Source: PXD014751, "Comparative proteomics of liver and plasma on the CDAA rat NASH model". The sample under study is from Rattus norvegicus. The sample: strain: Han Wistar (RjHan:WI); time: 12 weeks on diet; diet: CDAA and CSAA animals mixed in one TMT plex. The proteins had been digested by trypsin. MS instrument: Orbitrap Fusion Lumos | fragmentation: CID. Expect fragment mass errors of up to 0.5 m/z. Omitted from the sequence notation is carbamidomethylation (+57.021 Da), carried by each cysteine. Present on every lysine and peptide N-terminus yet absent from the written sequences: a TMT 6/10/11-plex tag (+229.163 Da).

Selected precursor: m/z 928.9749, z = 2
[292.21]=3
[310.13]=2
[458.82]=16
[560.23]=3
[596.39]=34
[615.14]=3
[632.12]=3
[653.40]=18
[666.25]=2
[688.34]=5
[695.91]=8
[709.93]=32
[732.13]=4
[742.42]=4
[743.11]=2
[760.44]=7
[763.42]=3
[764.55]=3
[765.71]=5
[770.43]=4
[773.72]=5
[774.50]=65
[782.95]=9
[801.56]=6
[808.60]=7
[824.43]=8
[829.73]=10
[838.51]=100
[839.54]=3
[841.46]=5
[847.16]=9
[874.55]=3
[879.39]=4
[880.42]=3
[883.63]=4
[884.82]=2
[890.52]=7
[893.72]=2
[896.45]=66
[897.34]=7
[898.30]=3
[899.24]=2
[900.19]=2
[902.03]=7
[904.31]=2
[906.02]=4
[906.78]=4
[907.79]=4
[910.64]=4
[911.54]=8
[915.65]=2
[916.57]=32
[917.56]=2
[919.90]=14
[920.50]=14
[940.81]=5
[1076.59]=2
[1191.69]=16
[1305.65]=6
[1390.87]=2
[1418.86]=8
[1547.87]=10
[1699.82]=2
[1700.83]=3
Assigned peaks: y2-H2O 292.21; y2 310.13; b6++ 596.39; b7++ 653.40; y5 666.25; b8++ 709.93; y6-H2O 763.42; a3 773.72; b9++ 774.50; b3 801.56; b10++ 838.51; b4 916.57; b4 iso1 917.56; parent-H2O++ 919.90; b5 1076.59; b6 1191.69; b7 1305.65; a8 1390.87; b8 1418.86; b9 1547.87
ID: TKIDCDNLEQY
Match confidence: secure, 99%
Modifications: only the fixed ones
Precursor mass error: -2.1 ppm
Matched intensity: 56%
Bond coverage: 8 of 10
From protein: ATP-dependent RNA helicase DDX1 (Ddx1, Q641Y8)
Residues: 515-525
Specificity: one end was not made by the enzyme